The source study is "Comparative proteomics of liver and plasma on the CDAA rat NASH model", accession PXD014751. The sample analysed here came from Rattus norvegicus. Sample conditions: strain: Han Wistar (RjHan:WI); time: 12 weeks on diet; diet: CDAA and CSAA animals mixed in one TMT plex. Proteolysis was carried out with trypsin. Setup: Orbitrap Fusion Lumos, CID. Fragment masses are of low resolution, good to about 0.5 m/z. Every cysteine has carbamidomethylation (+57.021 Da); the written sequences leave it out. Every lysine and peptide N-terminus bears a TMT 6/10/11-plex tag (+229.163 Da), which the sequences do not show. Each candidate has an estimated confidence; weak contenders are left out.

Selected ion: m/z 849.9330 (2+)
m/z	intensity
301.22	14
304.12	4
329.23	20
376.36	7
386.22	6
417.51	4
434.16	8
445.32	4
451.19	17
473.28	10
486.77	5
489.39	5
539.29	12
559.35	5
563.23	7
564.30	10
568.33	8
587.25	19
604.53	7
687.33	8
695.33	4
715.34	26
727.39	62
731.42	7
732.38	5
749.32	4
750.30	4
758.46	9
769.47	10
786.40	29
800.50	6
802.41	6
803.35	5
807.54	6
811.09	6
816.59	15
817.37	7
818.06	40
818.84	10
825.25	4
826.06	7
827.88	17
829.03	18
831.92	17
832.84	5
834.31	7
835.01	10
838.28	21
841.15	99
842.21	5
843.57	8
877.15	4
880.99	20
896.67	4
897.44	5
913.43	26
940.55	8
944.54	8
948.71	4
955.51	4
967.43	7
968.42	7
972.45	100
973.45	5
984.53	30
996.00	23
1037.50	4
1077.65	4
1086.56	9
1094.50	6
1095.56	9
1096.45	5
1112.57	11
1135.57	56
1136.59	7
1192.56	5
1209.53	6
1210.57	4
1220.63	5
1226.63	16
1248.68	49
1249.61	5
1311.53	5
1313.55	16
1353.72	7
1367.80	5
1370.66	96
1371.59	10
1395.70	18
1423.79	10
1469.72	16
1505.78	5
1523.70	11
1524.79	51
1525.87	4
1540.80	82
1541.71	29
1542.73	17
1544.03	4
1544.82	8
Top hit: VGSNQAGEYIFER - almost certain
Modified residues: only the fixed ones | Theoretical neutral mass: 1697.8576 Da | Share of listed intensity explained: 60% | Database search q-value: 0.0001 | Protein match: Methylmalonate-semialdehyde/malonate-semialdehyde dehydrogenase [acylating], mitochondrial (Aldh6a1, Q02253) | Protein positions: 260-272 | Organism: Rattus norvegicus | Order not fixed by the main ion series: none
Fragment assignments: 301.22 a1, 304.12 y2, 329.23 b1, 386.22 b2, 434.16 y3-NH3, 445.32 a3, 451.19 y3, 473.28 b3, 559.35 a4, 564.30 y4, 587.25 b4, 687.33 a5, 715.34 b5, 727.39 y5, 758.46 a6, 769.47 b6-NH3, 786.40 b6, 841.15 prec-H2O^2+, 843.57 b7, 913.43 y7, 955.51 b8-NH3, 967.43 y8-NH3, 972.45 b8, 973.45 b8 iso1, 984.53 y8, 1094.50 y9-H2O, 1095.56 y9-NH3, 1096.45 y9-NH3 iso1, 1112.57 y9, 1135.57 b9, 1136.59 b9 iso1, 1209.53 y10-NH3, 1210.57 y10-NH3 iso1, 1220.63 a10, 1226.63 y10, 1248.68 b10, 1249.61 b10 iso1, 1313.55 y11, 1370.66 y12, 1371.59 y12 iso1, 1395.70 b11, 1524.79 b12, 1525.87 b12 iso1